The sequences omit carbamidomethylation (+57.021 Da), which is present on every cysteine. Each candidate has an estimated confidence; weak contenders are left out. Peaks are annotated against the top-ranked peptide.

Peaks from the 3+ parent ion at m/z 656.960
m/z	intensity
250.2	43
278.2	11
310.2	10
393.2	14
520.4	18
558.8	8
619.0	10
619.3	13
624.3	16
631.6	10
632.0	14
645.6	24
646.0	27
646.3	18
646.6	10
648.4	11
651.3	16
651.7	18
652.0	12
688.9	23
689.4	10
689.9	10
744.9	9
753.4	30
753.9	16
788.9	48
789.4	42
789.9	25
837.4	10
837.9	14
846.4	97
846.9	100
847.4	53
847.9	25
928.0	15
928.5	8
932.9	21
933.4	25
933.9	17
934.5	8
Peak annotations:
310.2: y2 +YK
520.4: y4 +PL
648.4: y5 +K
558.8: y9++
624.3: y10++ +M
688.9: y11++ +E
753.4: y12++ +E
788.9: y13++ +A
846.4: y14++ +D
928.0: y15++ +Y
278.2: b2 +NY
393.2: b3 +D
250.2: a2
651.3: precursor-H2O+++
Proposed sequence: NYDAEEMTHDDKPLYK
How sure: very high, 99%
Could also be: none
Modified residues: none; Bond coverage: 10 of 15; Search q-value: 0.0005; From protein: High-affinity hexose transporter HXT7 (HXT7, P39004); Residues: 549-564; Residues the ladder does not order: T8-D11, P13-L14, Y15-K16

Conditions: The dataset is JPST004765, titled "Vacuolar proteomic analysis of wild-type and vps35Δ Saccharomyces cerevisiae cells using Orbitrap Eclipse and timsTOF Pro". The specimen is from Saccharomyces cerevisiae. Sample conditions: strain: BY4741; material: isolated vacuoles; genotype: vps35 deletion; time: stationary phase. Digest: trypsin. Fragment tolerance: 0.5 m/z.